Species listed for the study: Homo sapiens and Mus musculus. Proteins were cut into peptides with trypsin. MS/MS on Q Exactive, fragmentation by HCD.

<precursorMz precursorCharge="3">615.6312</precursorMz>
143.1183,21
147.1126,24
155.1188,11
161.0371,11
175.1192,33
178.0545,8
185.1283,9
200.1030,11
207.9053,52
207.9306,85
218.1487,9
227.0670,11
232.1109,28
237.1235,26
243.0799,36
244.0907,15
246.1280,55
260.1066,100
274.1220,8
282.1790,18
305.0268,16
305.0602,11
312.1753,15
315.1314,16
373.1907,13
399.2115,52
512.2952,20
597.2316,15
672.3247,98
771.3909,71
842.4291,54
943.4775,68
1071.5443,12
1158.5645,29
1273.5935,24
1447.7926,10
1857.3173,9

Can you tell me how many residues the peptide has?
Its length is 16 residues.

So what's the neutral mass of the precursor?
In daltons, 1843.872, from (m/z − 1.00728) × 3.

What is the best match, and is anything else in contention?
VC(cam)IAQDSQTAVC(cam)ISHR
Probability: 99%

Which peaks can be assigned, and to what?
b2 (260.1066), y5 (672.3247), y6 (771.3909), y8 (943.4775), int. C(cam)I-CO (246.1280), y7 (842.4291), y3 (399.2115), y1 (175.1192), y10 (1158.5645), a2 (232.1109), y11 (1273.5935), y4 (512.2952), int. AQD (315.1314), y2 (312.1753), int. QD (244.0907), b3 (373.1907), y9 (1071.5443), int. AQ (200.1030), int. IA (185.1283), int. C(cam)I (274.1220)

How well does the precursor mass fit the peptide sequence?
The m/z should be 615.6296 in theory, so the error is +2.6 ppm.

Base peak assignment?
m/z 260.1066, ion b2, the first 2 residues (VC), charge 1+.